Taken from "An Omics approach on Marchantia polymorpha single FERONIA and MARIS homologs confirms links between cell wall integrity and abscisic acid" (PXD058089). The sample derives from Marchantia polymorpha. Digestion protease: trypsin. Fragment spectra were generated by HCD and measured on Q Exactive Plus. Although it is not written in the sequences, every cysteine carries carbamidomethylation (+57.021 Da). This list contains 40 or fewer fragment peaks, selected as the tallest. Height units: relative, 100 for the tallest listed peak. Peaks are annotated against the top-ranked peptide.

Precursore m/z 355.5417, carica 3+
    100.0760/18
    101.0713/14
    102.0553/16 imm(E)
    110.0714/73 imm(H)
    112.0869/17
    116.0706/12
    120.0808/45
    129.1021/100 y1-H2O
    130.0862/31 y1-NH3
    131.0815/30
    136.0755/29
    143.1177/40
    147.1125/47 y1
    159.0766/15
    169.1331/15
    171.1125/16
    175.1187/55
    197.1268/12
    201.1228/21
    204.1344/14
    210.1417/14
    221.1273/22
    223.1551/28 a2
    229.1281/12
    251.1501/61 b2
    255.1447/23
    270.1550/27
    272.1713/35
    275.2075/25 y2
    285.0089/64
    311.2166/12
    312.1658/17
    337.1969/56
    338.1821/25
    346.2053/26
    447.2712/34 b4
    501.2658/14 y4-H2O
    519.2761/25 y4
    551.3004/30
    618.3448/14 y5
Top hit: HIPVVEDKK
P(correct): 99%
Formula: C48H81N13O14 | Intensity explained: 39% | Protein: CBS domain-containing protein (AXG93_4751s1240, A0A176VE52) | Location: 157-165 | Organism: Marchantia polymorpha | Neutral mass: 1063.603 Da | Order taken from the database: H1-I2, P3-V4, E6-D7